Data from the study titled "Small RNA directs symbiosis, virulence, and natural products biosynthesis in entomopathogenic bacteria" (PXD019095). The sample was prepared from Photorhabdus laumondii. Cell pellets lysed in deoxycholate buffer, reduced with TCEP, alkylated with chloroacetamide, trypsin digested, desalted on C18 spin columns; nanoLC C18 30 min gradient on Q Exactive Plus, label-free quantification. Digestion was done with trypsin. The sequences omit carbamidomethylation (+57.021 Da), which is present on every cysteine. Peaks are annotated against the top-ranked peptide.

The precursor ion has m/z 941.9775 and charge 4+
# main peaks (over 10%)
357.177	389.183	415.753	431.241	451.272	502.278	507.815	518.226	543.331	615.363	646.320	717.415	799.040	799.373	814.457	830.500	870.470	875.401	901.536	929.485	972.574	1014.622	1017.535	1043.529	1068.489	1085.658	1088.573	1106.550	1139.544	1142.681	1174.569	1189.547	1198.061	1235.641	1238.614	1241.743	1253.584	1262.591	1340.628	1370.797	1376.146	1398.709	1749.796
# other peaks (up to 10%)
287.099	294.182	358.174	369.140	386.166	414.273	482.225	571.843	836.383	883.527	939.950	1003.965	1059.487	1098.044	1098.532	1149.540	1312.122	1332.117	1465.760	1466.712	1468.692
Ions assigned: y2 = 294.18, y3 = 431.24, y4 = 502.28, y5 = 615.36, y7 = 814.46, y8 = 929.49, y9 = 1043.53, y10 = 1174.57, y15 = 1749.80, y15^2 = 875.40, y17^2 = 1003.97, y19^2 = 1149.54, y20^2 = 1198.06, y20^3 = 799.04, y22^2 = 1312.12, y23^2 = 1340.63, y24^2 = 1376.15, b7 = 717.42, b8 = 830.50, b8^2 = 415.75, b9 = 901.54, b9^2 = 451.27, b10 = 1014.62, b10^2 = 507.82, b11 = 1085.66, b11^2 = 543.33, b12 = 1142.68, b12^2 = 571.84, b13 = 1241.74, b14 = 1370.80, y18-NH3^2 = 1059.49, y20-NH3^2 = 1189.55, y21-H2O^2 = 1253.58, y23-NH3^2 = 1332.12, b9-H2O = 883.53, internal AGVE = 357.18, internal PYQ = 389.18, internal EPYQ = 518.23, internal PYQEK = 646.32, y20^3 isotope = 799.37
Candidates:
* KTSSLSILAIAGVEPYQEKPGEEYMNDAQLAHFK (very high)
PTMs: none; Chemical formula: C168H262N42O54S; Theoretical neutral mass: 3763.8767 Da; Mass error: +1.1 ppm; Matched intensity: 74%; Backbone bonds with an ion: 19 of 33; Neutral mass: 3763.881 Da